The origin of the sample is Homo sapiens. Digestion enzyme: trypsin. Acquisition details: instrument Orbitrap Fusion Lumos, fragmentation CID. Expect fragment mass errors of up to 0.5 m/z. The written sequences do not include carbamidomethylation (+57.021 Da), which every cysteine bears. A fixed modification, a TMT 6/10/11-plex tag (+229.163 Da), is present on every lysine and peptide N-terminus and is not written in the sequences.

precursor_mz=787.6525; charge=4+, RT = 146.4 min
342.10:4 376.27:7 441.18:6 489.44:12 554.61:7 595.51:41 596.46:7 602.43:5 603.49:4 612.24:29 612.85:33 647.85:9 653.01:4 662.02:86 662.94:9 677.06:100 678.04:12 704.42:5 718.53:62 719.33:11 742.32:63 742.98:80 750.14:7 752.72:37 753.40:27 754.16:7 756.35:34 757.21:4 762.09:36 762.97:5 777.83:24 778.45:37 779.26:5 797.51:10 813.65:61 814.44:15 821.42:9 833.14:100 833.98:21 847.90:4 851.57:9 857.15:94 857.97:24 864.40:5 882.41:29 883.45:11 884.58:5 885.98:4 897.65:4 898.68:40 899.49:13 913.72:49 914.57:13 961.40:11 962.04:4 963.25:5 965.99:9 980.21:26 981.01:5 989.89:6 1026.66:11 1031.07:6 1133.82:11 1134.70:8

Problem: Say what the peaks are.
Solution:
b14++: 833.14
y9++: 677.06
y13++: 857.15
b10++: 662.02
y10++: 742.32
b11++: 718.53
y12++: 813.65
y14++: 913.72
y8++: 595.51
b15++: 898.68
b12++: 762.09
y18+++: 756.35
b9++: 612.24
b6: 882.41
b16++: 980.21
y11++: 777.83
y6++: 489.44
b7-H2O: 961.40
b6 M+1: 883.45
y18++: 1133.82
b13++: 797.51
y1: 376.27
b6-H2O: 864.40
y15++: 963.25
y13-H2O++: 847.90

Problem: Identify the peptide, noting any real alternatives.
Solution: {"HGEEVTPEDVLSAAMYPDVFAHFK": 0.99}

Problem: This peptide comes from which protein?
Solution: Pyruvate carboxylase, mitochondrial (PC, P11498), residues 998 to 1021.

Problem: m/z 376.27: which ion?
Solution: It is y1 at m/z 376.27: the last residue (K), charge 1+.